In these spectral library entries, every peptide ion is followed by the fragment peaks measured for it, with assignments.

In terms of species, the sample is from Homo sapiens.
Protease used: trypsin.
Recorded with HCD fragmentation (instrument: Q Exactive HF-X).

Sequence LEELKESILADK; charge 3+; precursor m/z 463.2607
102.055 20 E immonium
110.071 46
120.081 26
129.102 100 y1-18
130.086 19 y1-17
136.076 49
141.102 13
143.117 18
147.113 43 y1
159.092 8
159.113 58
169.097 12
171.113 13
173.129 10
175.120 11
183.149 12
185.165 12
187.107 14
197.128 13
201.123 12
215.139 66 a2
226.155 8
240.134 9
243.133 31 b2
244.165 50
249.160 28
259.091 14
262.140 31 y2
333.176 28 y3
334.208 23
342.017 9
359.028 24
360.028 74
369.185 12
403.698 22
409.220 9
411.727 10
412.703 34
430.089 60
431.086 12
435.244 14
440.283 10
446.122 9
446.259 25 y4
449.241 9
452.258 20 y8^2
455.246 15
460.239 20
469.246 27
475.797 13
508.295 15
508.804 9 y9^2
518.779 27
564.320 28 y10-18^2
573.322 8 y10^2
628.842 22 y11-18^2
637.846 26 y11^2
646.376 18 y6
651.345 34
667.397 12
695.407 10
775.419 22 y7
822.455 13
903.517 11 y8
Confidence: very high